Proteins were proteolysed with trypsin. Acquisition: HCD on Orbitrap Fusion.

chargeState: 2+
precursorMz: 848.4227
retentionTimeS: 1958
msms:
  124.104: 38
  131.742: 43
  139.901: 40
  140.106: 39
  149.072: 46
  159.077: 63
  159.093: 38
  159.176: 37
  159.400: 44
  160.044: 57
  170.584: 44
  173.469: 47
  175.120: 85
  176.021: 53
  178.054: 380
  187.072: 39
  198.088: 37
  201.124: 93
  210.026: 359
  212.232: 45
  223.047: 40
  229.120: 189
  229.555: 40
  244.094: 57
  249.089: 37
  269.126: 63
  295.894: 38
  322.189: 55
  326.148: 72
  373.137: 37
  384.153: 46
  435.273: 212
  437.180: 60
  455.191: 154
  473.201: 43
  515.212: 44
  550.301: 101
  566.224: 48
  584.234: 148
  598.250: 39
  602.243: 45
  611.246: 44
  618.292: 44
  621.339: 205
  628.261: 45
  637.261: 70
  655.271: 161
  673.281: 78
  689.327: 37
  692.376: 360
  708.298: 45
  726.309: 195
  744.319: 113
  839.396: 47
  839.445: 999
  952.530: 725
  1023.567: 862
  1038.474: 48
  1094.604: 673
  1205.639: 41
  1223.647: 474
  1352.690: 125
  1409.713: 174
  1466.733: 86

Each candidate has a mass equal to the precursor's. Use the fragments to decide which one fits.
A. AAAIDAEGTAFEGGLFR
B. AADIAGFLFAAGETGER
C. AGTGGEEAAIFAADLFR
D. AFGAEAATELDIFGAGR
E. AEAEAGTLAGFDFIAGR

Answer: C (AGTGGEEAAIFAADLFR).

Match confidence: secure
Interpreted peaks:
  175.120 y1
  322.189 y2
  435.273 y3
  550.301 y4
  621.339 y5
  692.376 y6
  839.445 y7
  952.530 y8
  1023.567 y9
  1094.604 y10
  1223.647 y11
  1352.690 y12
  1409.713 y13
  1466.733 y14
  473.201 b6
  602.243 b7
  673.281 b8
  744.319 b9
  1205.639 y11-H2O
  269.126 b4-H2O
  326.148 b5-H2O
  455.191 b6-H2O
  584.234 b7-H2O
  655.271 b8-H2O
  726.309 b9-H2O
  839.396 b10-H2O
  159.077 int. GT
  187.072 int. GE
  201.124 int. DL-CO
  229.120 int. DL
  244.094 int. GGE
  373.137 int. GGEE